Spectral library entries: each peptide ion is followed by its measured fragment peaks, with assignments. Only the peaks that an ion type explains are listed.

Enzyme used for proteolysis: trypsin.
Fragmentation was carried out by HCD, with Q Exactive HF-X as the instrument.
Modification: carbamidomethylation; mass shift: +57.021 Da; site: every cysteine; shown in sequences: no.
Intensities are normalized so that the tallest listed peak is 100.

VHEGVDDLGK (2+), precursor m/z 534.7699
-----
(84.045 17) immonium E-H2O
(84.081 37) immonium K-NH3
(86.097 100) immonium L/I
(88.040 5) immonium D
(102.055 25) immonium E
(110.071 50) immonium H
(129.102 49) y1-H2O
(130.086 23) y1-NH3
(147.113 41) y1
(186.122 9) y2-H2O
(204.134 38) y2
(209.140 22) a2
(237.134 86) b2
(317.218 31) y3
(366.176 20) b3
(401.169 4) int. EGVD
(432.245 8) y4
(485.235 86) y9²⁺
(547.267 6) y5
(703.362 21) y7
(752.319 9) b7
(814.388 12) y8-H2O
(832.401 37) y8
(922.423 4) b9
-----
Assignment confidence: 99%

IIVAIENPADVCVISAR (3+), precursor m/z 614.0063
-----
(133.043 11) immonium C(cam)
(141.102 11) int. PA-CO
(143.117 5) int. VA-CO
(157.133 14) int. AI-CO
(169.097 8) int. PA
(171.113 9) int. VA
(175.119 23) y1
(185.128 8) int. AI
(185.164 10) int. IV-CO
(199.180 96) a2
(201.123 8) int. IS
(212.103 10) int. NP
(213.159 10) int. IV
(215.139 10) int. IE-CO
(227.175 69) b2
(232.111 10) int. VC-CO
(243.134 10) int. IE
(244.092 13) int. EN
(260.105 8) int. VC
(284.123 41) int. PAD
(284.197 15) int. IVA
(314.170 6) int. AIE
(316.157 6) y3-NH3
(326.243 21) b3
(333.187 33) y3
(357.176 14) int. IEN
(369.286 7) a4
(383.190 8) int. PADV
(397.282 38) b4
(398.167 9) int. NPAD
(413.239 9) int. VAIE
(446.271 65) y4
(510.362 17) b5
(544.279 17) y10²⁺
(545.342 41) y5
(639.405 18) b6
(705.370 95) y6
(753.454 23) b7
(804.445 32) y7
(919.466 100) y8
(990.492 16) y9
(1036.557 7) b10
(1087.552 47) y10
(1201.596 13) y11
-----
Assignment confidence: 99%